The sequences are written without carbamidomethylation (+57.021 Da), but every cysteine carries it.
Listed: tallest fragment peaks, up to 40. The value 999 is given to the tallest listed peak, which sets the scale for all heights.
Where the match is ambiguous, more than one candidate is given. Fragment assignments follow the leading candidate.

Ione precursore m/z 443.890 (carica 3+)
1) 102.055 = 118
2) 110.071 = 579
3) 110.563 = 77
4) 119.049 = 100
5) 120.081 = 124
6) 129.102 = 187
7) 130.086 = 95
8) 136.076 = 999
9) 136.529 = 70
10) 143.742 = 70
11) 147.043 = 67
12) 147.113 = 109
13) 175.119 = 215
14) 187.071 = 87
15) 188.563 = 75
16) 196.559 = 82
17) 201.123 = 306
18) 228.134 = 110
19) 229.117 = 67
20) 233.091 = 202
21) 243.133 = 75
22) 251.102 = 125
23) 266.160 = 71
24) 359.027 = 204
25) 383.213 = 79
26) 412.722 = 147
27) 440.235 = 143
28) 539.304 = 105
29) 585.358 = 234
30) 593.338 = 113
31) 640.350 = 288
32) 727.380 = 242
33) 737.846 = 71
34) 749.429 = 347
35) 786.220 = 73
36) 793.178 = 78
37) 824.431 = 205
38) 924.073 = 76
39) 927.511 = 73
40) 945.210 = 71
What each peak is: 175.12 = y1 +R | 440.24 = y3 +HQ | 539.30 = y4 +V | 640.35 = y5 +T | 727.38 = y6 +S | 824.43 = y7 +P | 412.72 = y7^2 | 251.10 = a2 | 201.12 = internal TV | 228.13 = internal LN | 229.12 = internal DL | 110.07 = Imm-H | 136.08 = Imm-Y
Candidate: YDLNPSTVHQR
Est. probability: 0.99
Next best: none
PTMs: none | Formula: C57H88N18O19 | Bonds covered: 6 of 10

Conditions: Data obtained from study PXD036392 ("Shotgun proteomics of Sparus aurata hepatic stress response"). Sample source (organism): Sparus aurata. Protein digestion was performed with trypsin. Data acquired on Q Exactive.